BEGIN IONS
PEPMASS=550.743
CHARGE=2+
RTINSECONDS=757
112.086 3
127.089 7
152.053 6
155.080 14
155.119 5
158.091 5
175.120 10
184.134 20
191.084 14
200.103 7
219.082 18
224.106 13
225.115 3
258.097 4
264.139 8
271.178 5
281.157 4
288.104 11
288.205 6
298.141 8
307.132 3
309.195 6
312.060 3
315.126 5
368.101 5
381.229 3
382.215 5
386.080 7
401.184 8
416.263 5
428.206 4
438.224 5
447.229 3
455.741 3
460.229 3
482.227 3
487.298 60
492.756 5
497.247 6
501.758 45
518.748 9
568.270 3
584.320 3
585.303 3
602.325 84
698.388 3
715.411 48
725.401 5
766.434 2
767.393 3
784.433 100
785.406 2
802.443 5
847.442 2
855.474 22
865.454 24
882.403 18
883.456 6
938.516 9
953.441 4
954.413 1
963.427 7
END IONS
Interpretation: M[Oxidation]AS[Phospho]IDAQLR
Conf.: 99%
PTMs: oxidation on M1 and phosphorylation on S3 | Formula: C41H74N13O18PS | Monoisotopic mass: 1099.4733 Da | Backbone bonds with an ion: 8 of 8 | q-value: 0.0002 | Observed mass: 1099.471 Da
Explained peaks: y_7-H3PO4 784.43; y_5 602.33; y_4 487.30; y_6 715.41; parent-H3PO4(2+) 501.76; y_8-H3PO4 855.47; b_2 219.08; y_7 882.40; b_2-CH4SO 155.08; a_2 191.08; b_3-H3PO4 288.10; y_1 175.12; parent-CH4SO(2+) 518.75; b_4-H3PO4 401.18; b_3 386.08; internal-AQ 200.10; y_2 288.21; y_1-NH3 158.09; y_2-NH3 271.18; y_3 416.26; y_8 953.44; Imm-R-NH3 112.09; y_5-NH3 585.30; y_6-NH3 698.39; y_5-H2O 584.32

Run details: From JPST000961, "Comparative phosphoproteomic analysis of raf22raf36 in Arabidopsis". Sample: Arabidopsis thaliana. The peptides come from proteins digested with trypsin. Instrument: TripleTOF 5600.